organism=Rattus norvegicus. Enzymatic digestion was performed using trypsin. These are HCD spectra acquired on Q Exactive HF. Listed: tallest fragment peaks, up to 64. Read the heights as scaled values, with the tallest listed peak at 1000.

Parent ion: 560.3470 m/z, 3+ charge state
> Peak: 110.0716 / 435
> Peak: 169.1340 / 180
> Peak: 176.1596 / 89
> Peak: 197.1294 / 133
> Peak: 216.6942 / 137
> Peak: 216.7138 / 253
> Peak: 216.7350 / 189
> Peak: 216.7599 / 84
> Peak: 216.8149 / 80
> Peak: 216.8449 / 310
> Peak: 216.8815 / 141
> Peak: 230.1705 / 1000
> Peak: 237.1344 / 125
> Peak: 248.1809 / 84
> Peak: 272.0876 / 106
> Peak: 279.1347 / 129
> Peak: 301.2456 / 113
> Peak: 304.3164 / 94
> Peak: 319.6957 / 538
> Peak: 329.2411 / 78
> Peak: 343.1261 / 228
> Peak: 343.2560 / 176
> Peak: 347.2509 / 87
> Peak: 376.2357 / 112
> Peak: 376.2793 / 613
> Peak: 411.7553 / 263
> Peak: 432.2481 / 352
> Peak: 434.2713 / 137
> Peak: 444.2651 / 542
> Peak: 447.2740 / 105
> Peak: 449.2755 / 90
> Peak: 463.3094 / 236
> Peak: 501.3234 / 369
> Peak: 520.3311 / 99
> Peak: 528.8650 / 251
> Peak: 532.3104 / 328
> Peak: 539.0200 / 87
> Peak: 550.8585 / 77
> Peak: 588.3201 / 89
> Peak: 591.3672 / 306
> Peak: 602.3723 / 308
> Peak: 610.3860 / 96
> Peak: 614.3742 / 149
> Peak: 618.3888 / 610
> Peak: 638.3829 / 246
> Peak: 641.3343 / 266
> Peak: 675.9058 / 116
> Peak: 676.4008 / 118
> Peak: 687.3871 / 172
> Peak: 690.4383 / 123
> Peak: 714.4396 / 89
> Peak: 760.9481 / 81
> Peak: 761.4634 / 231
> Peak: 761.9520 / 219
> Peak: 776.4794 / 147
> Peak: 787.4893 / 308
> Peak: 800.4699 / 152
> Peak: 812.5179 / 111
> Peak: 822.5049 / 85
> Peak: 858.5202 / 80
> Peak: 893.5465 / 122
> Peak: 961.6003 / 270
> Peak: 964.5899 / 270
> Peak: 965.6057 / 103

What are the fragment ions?
  230.1705 intact tag
  376.2793 y1
  618.3888 y9 2+
  444.2651 b2
  602.3723 y3
  964.5899 b7
  614.3742 b4
  434.2713 b6 2+
  675.9058 y10 2+
  301.2456 a1
  812.5179 y5
  329.2411 b1

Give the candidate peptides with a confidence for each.
(tmt)-VN(deam)AVPRPIPEK(tmt) 0.99

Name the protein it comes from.
Transmembrane 9 superfamily member (Tm9sf3, D3ZUD8), residues 450 to 460 (not unique: other genes encoding it, 1).

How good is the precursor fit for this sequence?
Using the theoretical m/z of 560.3467, one obtains an error of +0.5 ppm.

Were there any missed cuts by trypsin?
Zero.

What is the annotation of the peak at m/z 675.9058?
m/z 675.9058 is identified as y10 2+, representing the last 10 residues (NAVPRPIPEK), charge 2+.